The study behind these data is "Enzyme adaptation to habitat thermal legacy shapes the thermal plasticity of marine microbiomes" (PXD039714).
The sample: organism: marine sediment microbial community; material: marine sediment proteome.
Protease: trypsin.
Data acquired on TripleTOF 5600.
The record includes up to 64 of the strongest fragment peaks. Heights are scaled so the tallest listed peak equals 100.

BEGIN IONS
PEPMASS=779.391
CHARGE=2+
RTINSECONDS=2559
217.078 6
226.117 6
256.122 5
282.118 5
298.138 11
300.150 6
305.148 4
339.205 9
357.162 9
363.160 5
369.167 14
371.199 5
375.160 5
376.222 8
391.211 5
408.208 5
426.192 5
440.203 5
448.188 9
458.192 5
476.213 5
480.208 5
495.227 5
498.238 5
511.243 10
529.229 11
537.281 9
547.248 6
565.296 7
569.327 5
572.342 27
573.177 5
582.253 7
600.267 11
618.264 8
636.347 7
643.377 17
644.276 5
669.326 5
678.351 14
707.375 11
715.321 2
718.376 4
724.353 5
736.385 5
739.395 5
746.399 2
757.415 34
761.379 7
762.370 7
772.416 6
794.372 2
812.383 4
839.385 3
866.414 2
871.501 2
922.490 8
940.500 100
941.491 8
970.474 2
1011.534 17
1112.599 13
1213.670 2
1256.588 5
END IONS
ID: AASDTTAPAEAPVAASK - 99%
Formula: C65H108N18O26; Residues the ladder does not order: A1-T5, P12-V13, A14-K17
Explained peaks:
- 298.138: internal PAE
- 376.222: y4
- 529.229: b6-18
- 565.296: internal PAEAPV
- 572.342: y6
- 600.267: b7-18
- 618.264: b7
- 643.377: y7
- 715.321: b8
- 772.416: y8
- 922.490: y10-18
- 940.500: y10
- 1011.534: y11
- 1112.599: y12